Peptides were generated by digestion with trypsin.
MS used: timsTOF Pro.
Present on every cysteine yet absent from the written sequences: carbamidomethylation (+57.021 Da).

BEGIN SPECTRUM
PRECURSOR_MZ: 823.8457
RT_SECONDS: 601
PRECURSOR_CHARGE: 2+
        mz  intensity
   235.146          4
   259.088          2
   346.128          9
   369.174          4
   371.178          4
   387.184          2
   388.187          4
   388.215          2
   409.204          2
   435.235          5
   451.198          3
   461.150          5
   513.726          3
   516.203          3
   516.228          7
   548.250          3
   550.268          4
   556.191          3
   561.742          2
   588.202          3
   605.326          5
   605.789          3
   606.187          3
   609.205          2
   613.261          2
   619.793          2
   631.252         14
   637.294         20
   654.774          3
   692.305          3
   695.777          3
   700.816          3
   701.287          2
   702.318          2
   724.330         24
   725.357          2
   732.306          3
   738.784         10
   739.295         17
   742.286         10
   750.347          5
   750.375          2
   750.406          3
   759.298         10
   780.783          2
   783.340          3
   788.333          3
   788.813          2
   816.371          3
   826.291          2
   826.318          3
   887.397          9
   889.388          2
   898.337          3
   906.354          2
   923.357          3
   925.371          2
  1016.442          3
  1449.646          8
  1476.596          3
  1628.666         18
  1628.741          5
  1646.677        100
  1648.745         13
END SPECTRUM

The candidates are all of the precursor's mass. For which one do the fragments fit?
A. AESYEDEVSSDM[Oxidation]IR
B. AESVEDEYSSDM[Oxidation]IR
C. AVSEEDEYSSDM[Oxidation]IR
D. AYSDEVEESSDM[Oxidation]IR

It's C: AVSEEDEYSSDM[Oxidation]IR. Matches among the b and y ions: 6 for A, 11 for B, 13 for C and 6 for D.

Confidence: confident
Fragment ions:
1646.677	precursor
724.330	y6
637.294	y5
631.252	b6
742.286	b7-H2O
738.784	y12++
887.397	y7
516.228	b5
435.235	y3
461.150	internal SEED
369.174	b4-H2O
550.268	y4
923.357	b8
1016.442	y8
1476.596	y12
788.333	y13++
387.184	b4